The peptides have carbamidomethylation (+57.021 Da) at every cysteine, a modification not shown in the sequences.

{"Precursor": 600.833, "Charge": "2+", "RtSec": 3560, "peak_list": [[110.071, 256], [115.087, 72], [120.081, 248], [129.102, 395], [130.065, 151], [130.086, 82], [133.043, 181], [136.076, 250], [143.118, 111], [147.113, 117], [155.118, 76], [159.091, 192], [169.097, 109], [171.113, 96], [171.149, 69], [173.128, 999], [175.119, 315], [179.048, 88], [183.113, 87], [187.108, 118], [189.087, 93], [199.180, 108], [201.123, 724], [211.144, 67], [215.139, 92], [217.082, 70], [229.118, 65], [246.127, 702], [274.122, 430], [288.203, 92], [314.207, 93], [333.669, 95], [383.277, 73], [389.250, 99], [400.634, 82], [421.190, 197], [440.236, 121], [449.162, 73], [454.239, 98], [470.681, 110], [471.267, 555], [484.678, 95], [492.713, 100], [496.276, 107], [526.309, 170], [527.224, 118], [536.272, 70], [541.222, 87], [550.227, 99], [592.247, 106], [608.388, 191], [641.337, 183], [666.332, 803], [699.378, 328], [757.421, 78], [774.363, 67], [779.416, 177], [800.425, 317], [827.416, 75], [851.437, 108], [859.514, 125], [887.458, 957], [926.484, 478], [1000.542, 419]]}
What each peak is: a(2)+ at 173.13; y(1)+ at 175.12; b(2)-H2O+ at 183.11; b(2)+ at 201.12; b(3)+ at 314.21; y(4)-NH3+ at 454.24; y(4)+ at 471.27; y(6)+ at 699.38; y(7)+ at 800.43; y(8)+ at 887.46; y(9)+ at 1000.54
Peptide call: SIISTVEPAQR (99%)
Mods: none | Chemical formula: C51H89N15O18 | Calculated mass: 1199.6510 Da | Bonds covered: 6 of 10 | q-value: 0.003 | Source protein: Phosphoglucomutase-1 (PGM1, Q08DP0) | Position in protein: 42-52 | Termini: one end was not made by the enzyme | Residues the ladder does not order: S1-I2, V6-E7, P8-Q10

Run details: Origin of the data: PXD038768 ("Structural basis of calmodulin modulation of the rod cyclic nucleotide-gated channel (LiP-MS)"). The sample is from Bos taurus. Protease used: trypsin. Instrument and fragmentation method: Orbitrap Exploris 480, HCD.